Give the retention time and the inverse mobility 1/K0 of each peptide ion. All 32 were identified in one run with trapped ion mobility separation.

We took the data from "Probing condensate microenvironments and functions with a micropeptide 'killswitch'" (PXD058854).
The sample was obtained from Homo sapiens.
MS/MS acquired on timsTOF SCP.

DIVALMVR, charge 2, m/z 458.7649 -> 1/K0 0.801, RT 41.8 min
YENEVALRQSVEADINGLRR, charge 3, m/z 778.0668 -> 1/K0 1.004, RT 38.1 min
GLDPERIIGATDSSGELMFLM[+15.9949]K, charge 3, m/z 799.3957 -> 1/K0 0.939, RT 56.4 min
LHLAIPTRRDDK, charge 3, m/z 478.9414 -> 1/K0 0.736, RT 21.2 min
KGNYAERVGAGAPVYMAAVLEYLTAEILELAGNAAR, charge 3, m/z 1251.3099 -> 1/K0 1.164, RT 65.2 min
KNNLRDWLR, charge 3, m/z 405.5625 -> 1/K0 0.712, RT 25.7 min
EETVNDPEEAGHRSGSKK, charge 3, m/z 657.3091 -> 1/K0 0.842, RT 10.9 min
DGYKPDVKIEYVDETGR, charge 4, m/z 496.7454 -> 1/K0 0.826, RT 29.2 min
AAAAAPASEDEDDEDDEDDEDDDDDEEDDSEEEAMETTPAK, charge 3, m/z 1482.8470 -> 1/K0 1.181, RT 24.2 min
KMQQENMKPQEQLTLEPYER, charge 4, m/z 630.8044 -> 1/K0 0.888, RT 28.9 min
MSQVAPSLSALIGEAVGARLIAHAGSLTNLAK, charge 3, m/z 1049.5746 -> 1/K0 1.243, RT 61.4 min
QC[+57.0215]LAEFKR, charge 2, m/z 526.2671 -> 1/K0 0.847, RT 17.1 min
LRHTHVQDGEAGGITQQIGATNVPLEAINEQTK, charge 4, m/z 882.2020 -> 1/K0 0.962, RT 36.5 min
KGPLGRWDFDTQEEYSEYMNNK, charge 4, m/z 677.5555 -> 1/K0 0.907, RT 37.9 min
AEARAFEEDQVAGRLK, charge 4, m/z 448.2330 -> 1/K0 0.735, RT 22.9 min
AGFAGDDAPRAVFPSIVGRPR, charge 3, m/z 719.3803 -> 1/K0 0.988, RT 38.3 min
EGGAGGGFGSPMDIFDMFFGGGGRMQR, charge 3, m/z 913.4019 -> 1/K0 1.087, RT 63.4 min
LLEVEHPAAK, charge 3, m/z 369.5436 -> 1/K0 0.721, RT 18.1 min
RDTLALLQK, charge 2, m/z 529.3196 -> 1/K0 0.863, RT 26.6 min
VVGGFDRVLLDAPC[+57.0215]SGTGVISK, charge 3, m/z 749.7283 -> 1/K0 0.901, RT 43.0 min
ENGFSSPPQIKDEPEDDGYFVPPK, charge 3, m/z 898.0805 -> 1/K0 0.960, RT 37.4 min
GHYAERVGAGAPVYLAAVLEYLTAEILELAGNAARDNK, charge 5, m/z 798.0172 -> 1/K0 1.060, RT 65.0 min
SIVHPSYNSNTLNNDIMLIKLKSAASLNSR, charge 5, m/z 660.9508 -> 1/K0 0.904, RT 43.7 min
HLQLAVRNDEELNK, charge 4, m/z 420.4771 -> 1/K0 0.752, RT 21.5 min
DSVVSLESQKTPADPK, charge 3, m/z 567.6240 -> 1/K0 0.853, RT 22.8 min
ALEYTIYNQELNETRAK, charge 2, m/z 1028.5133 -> 1/K0 1.246, RT 32.9 min
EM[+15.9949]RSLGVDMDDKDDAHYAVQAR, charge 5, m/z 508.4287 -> 1/K0 0.867, RT 23.8 min
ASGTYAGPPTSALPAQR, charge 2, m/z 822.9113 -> 1/K0 1.044, RT 25.9 min
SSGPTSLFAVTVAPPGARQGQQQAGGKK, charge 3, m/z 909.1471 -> 1/K0 1.055, RT 36.7 min
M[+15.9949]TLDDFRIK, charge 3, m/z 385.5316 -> 1/K0 0.677, RT 29.3 min
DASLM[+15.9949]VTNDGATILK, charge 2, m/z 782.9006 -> 1/K0 1.026, RT 35.8 min
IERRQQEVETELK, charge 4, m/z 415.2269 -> 1/K0 0.745, RT 14.2 min